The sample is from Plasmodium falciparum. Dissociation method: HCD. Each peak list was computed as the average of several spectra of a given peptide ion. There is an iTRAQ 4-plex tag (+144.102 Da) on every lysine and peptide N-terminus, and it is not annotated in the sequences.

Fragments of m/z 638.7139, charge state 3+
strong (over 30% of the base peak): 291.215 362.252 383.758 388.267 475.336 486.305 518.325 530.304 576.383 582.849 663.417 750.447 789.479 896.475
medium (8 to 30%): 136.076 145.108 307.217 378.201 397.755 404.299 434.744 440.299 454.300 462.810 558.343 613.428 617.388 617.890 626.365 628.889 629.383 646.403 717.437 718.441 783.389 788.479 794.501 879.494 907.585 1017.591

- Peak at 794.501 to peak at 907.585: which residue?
  Taking the difference yields 113.084, in agreement with leucine or isoleucine (L/I), residue mass 113.084.

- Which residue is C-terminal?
  Lysine [K].

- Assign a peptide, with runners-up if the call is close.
  1. KLTYLQESSTLAK - secure

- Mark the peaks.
  291.215 (y1 +K), 362.252 (y2 +A), 475.336 (y3 +L), 576.383 (y4 +T), 663.417 (y5 +S), 750.447 (y6 +S), 879.494 (y7 +E), 794.501 (b4), 397.755 (b4++), 907.585 (b5 +L), 454.300 (b5++), 518.325 (b6++ +Q), 582.849 (b7++ +E), 626.365 (b8++ +S), 613.428 (b3-H2O), 307.217 (b3-H2O++), 378.201 (int. LTY), 136.076 (immonium Y), 145.108 (cleaved tag)

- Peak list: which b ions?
  b4, b5, b6, b7 and b8.

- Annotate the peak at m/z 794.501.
  m/z 794.501 corresponds to b4, i.e. the first 4 residues (KLTY), charge 1+.

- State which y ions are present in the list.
  y1, y2, y3, y4, y5, y6 and y7.